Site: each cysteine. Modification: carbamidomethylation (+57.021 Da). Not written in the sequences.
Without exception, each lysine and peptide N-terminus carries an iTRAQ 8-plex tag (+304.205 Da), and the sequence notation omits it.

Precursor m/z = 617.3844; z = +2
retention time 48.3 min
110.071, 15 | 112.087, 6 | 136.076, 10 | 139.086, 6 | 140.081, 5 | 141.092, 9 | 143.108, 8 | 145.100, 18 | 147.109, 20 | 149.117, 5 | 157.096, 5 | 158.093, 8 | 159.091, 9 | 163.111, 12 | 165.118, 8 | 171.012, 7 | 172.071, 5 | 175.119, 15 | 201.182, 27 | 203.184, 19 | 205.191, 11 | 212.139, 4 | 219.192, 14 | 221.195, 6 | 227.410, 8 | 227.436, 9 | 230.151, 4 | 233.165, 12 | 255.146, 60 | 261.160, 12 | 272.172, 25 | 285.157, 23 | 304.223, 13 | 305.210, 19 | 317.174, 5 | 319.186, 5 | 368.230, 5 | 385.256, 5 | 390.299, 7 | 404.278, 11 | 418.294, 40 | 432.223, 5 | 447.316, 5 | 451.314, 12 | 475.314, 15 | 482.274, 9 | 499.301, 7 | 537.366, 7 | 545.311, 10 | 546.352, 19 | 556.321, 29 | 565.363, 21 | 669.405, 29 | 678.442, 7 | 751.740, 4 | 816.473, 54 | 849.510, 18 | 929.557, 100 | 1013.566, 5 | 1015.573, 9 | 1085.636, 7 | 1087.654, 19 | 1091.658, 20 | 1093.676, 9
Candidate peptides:
#1 LFIGNLPR - 0.99
PTMs: only the fixed ones | Mass error: -0.4 ppm | Explained intensity: 40% | Bond coverage: 7 of 7 | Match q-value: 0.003 | Residues whose order the peaks leave open: none
Identified fragments: imm. R-NH3 112.087; y1-NH3 158.093; y1 175.119; y2-NH3 255.146; y2 272.172; internal IGN 285.157; y3-NH3 368.230; y3 385.256; a1 390.299; b1 418.294; internal FIGN 432.223; y4-NH3 482.274; y4 499.301; a2 537.366; y5 556.321; b2 565.363; y6 669.405; y7 816.473; b5 849.510

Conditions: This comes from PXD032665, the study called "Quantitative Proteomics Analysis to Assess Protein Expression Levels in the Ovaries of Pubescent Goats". The material is from Capra hircus. Sample details: strain: Anhui white goat; material: ovary; itraq mix: prepubertal and pubertal ovaries. Digestion enzyme: trypsin. Which instrument? Q Exactive HF.